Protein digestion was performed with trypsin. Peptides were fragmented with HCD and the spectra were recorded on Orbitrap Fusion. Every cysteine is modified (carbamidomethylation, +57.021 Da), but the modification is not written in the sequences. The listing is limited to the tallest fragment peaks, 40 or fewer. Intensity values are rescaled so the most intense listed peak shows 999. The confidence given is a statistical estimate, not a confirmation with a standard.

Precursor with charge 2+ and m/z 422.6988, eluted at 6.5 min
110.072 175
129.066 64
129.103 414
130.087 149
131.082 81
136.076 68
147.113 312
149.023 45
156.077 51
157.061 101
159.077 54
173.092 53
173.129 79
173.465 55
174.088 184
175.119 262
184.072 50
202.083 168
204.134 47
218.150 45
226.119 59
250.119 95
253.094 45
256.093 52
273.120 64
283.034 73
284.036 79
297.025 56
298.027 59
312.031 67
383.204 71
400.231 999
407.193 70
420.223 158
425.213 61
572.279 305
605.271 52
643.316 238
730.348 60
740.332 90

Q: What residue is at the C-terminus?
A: R, that is, arginine.

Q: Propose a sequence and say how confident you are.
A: NSAGDPQR
Confidence: 0.99

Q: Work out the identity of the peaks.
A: 175.119 [y1]; 400.231 [y3]; 572.279 [y5]; 643.316 [y6]; 730.348 [y7]; 202.083 [b2]; 273.120 [b3]; 383.204 [y3-NH3]; 184.072 [b2-H2O]; 256.093 [b3-NH3]; 174.088 [a2]; 129.066 [internal AG]; 131.082 [internal SA-CO]; 159.077 [internal SA]; 226.119 [internal PQ]